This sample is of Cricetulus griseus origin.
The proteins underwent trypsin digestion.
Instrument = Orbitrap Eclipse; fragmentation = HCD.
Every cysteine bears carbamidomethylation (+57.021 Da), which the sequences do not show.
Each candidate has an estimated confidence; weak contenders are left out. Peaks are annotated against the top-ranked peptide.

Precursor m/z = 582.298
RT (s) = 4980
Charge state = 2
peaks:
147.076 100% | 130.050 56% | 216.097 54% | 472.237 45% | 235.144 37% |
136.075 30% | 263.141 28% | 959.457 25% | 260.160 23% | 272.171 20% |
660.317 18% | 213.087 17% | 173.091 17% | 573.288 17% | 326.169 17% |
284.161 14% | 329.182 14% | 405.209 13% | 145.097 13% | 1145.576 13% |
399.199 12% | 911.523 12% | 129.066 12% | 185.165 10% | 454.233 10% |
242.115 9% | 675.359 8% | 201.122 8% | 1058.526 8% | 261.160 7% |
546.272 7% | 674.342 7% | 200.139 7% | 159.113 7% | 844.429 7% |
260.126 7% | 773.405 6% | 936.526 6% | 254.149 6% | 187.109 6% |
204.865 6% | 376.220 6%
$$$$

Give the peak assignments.
| m/z | ion |
|---|---|
| 147.076 | y1 |
| 130.050 | y1-NH3 |
| 216.097 | internal-GAS |
| 472.237 | y4 |
| 235.144 | a2 |
| 136.075 | imm Y |
| 263.141 | b2 |
| 260.160 | y2 |
| 660.317 | y6 |
| 213.087 | internal-PD |
| 573.288 | y5 |
| 326.169 | internal-PDL |
| 329.182 | internal-LGAS |
| 405.209 | internal-YLGA |
| 129.066 | y1-H2O |
| 454.233 | y4-H2O |
| 242.115 | internal-AST-H2O |
| 674.342 | b7-H2O |
| 260.126 | internal-AST |
| 376.220 | b3 |

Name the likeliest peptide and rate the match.
VYLGASTPDLQ (99%)

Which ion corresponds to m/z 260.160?
What appears at m/z 260.160 is y2, namely the last 2 residues (LQ), charge 1+.